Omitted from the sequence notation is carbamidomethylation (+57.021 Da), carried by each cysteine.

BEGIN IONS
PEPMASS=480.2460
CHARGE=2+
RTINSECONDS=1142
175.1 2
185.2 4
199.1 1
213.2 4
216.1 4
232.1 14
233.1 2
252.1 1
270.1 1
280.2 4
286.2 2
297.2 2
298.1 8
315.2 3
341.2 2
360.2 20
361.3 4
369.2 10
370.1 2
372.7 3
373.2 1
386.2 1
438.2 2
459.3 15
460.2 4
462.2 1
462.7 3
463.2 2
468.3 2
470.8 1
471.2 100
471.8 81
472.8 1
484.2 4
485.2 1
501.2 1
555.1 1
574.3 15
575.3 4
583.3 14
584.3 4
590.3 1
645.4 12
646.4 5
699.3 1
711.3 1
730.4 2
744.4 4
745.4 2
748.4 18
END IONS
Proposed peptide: QSVADVQGR
Posterior probability: 99%
Lower-ranked matches: none
Explained intensity: 64% | Bond coverage: 6 of 8 | Protein match: Plasma membrane ATPase (AB1Y20_014485, A0AB34IDV0) | Stretches of unproven order: Q1-S2, G8-R9
Fragment annotation: 216.1: b2 | 232.1: y2 | 297.2: b3-H2O | 298.1: b3-NH3 | 315.2: b3 | 360.2: y3 | 361.3: y3 isotope | 369.2: b4-NH3 | 370.1: b4-NH3 isotope | 372.7: y7++ | 459.3: y4 | 460.2: y4 isotope | 471.2: p-H2O++ | 484.2: b5-NH3 | 485.2: b5-NH3 isotope | 574.3: y5 | 575.3: y5 isotope | 583.3: b6-NH3 | 584.3: b6-NH3 isotope | 645.4: y6 | 646.4: y6 isotope | 744.4: y7 | 745.4: y7 isotope

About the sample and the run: Species: Prymnesium parvum. Sample details: strain: 12B1; material: lyophilized cell pellet; extract: tryptic peptides (urea/SDS lysate). The digest was prepared with trypsin. Fragmentation was carried out by CID, with Orbitrap Fusion as the instrument. Fragment masses are of low resolution, good to about 0.5 m/z.